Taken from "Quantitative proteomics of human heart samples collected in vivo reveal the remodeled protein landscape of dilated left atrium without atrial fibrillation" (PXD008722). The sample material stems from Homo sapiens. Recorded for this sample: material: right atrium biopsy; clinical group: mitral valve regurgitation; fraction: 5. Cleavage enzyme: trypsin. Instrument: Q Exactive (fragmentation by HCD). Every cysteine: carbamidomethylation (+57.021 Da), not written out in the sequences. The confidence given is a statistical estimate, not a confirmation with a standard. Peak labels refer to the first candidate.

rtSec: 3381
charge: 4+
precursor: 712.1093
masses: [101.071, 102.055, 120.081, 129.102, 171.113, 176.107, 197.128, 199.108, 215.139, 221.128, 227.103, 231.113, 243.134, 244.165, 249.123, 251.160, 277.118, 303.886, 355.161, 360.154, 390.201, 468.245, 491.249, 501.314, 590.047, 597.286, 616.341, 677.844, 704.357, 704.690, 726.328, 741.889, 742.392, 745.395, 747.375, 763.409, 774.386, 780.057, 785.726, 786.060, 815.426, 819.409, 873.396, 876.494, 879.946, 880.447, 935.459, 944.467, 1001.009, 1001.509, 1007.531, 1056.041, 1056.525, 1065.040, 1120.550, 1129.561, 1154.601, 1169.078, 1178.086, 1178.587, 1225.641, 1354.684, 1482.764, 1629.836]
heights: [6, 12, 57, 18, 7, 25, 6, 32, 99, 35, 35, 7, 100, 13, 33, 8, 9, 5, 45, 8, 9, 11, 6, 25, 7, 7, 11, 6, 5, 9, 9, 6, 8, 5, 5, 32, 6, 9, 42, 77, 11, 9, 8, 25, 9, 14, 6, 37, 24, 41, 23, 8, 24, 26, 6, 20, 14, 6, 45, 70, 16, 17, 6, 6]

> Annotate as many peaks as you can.
244.165 -> y2, 501.314 -> y4, 251.160 -> y4++, 616.341 -> y5, 763.409 -> y6, 876.494 -> y7, 1007.531 -> y8, 1154.601 -> y9, 1225.641 -> y10, 1354.684 -> y11, 677.844 -> y11++, 1482.764 -> y12, 741.889 -> y12++, 1629.836 -> y13, 815.426 -> y13++, 879.946 -> y14++, 944.467 -> y15++, 1001.009 -> y16++, 1065.040 -> y17++, 1129.561 -> y18++, 1178.086 -> y19++, 785.726 -> y19+++, 819.409 -> y20+++, 243.134 -> b2, 390.201 -> b3, 491.249 -> b4, 129.102 -> y1-H2O, 745.395 -> y6-H2O, 935.459 -> y15-H2O++, 1056.041 -> y17-H2O++, 1056.525 -> y17-NH3++, 1120.550 -> y18-H2O++, 1169.078 -> y19-H2O++, 215.139 -> a2, 171.113 -> internal TP-CO, 199.108 -> internal TP, 221.128 -> internal FT-CO, 227.103 -> internal PE, 231.113 -> internal FT-H2O, 249.123 -> internal FT, 277.118 -> internal EF, 355.161 -> internal PEQ, 468.245 -> internal PEQI, 597.286 -> internal PEQIE, 726.328 -> internal PEQIEE, 101.071 -> immonium Q, 102.055 -> immonium E, 120.081 -> immonium F, 742.392 -> y12++ isotope, 786.060 -> y19+++ isotope, 880.447 -> y14++ isotope, 1001.509 -> y16++ isotope, 1178.587 -> y19++ isotope

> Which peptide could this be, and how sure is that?
IEFTPEQIEEFKEAFMLFDRTPK
Probability correct: 0.99

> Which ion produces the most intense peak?
m/z 243.134: b2, the first 2 residues (IE), charge 1+.

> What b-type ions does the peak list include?
b2, b3 and b4.